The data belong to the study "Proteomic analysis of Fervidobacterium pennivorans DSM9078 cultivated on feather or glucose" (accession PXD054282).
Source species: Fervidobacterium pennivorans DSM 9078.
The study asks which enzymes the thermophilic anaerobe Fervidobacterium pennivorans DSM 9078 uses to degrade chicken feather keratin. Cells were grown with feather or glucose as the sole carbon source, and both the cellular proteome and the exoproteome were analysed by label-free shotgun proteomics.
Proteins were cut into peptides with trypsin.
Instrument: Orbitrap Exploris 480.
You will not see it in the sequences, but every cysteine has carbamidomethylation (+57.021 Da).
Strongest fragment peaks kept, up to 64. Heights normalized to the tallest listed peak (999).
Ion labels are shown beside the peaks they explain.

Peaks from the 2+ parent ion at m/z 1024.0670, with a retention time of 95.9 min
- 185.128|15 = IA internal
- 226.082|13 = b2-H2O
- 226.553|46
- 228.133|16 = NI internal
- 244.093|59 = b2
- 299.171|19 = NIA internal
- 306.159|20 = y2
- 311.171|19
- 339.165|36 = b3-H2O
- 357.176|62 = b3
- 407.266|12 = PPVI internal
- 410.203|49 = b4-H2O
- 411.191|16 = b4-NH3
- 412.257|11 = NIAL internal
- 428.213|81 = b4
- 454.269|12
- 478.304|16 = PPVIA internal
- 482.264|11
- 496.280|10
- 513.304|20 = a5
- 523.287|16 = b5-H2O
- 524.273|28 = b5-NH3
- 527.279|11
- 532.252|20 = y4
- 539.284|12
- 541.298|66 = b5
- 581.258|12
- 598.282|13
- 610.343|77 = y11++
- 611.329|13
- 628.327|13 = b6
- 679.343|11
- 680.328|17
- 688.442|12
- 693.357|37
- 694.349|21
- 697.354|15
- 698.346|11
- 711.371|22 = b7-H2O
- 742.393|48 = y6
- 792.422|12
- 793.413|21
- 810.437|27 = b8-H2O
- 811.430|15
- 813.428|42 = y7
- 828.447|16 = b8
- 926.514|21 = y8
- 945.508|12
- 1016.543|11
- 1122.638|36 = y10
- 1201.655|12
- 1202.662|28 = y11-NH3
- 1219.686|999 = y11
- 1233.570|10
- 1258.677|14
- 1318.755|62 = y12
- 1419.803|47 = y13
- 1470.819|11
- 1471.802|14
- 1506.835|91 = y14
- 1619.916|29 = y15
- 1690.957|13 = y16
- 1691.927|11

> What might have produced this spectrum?
ENIALSTVPPVIAPLPEMR
Probability: 99%

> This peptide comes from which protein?
Cobalamin binding protein (Ferpe_1994, H9UEU9), residues 255 to 273.

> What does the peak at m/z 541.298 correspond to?
The peak at m/z 541.298 is assigned to b5, which represents the first 5 residues (ENIAL), charge 1+.